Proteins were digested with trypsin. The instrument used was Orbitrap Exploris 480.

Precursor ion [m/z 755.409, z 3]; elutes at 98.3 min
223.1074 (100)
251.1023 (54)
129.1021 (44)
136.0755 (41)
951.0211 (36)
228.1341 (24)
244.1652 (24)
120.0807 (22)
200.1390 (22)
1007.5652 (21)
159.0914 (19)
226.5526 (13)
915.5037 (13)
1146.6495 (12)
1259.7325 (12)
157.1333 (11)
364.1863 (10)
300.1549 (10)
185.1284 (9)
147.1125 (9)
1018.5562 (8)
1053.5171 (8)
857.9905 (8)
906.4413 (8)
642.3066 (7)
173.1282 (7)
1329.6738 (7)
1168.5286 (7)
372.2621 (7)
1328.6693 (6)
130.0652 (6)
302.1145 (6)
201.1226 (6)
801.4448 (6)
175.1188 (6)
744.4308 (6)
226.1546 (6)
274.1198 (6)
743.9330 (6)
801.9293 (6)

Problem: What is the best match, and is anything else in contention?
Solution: SYIADIDNIIKELQFEKPK (almost certain, 99%)

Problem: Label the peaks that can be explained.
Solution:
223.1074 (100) [a2+]
251.1023 (54) [b2+]
129.1021 (44) [y1-H2O+]
136.0755 (41) [imm(Y)]
951.0211 (36) [y16++]
228.1341 (24) [internal-NI]
244.1652 (24) [y2+]
120.0807 (22) [imm(F)]
200.1390 (22) [internal-NI-CO]
1007.5652 (21) [y17++]
159.0914 (19) [none]
226.5526 (13) [none]
915.5037 (13) [y15++]
1146.6495 (12) [y9+]
1259.7325 (12) [y10+]
157.1333 (11) [internal-IA-CO]
364.1863 (10) [b3+]
300.1549 (10) [internal-IAD]
185.1284 (9) [internal-IA]
147.1125 (9) [y1+]
1018.5562 (8) [y8+]
1053.5171 (8) [none]
857.9905 (8) [y14++]
906.4413 (8) [none]
642.3066 (7) [none]
173.1282 (7) [none]
1329.6738 (7) [none]
1168.5286 (7) [none]
372.2621 (7) [y3+]
1328.6693 (6) [none]
130.0652 (6) [none]
302.1145 (6) [none]
201.1226 (6) [none]
801.4448 (6) [y13++]
175.1188 (6) [none]
744.4308 (6) [y12++ iso1]
226.1546 (6) [y2-H2O+]
274.1198 (6) [none]
743.9330 (6) [y12++]
801.9293 (6) [none]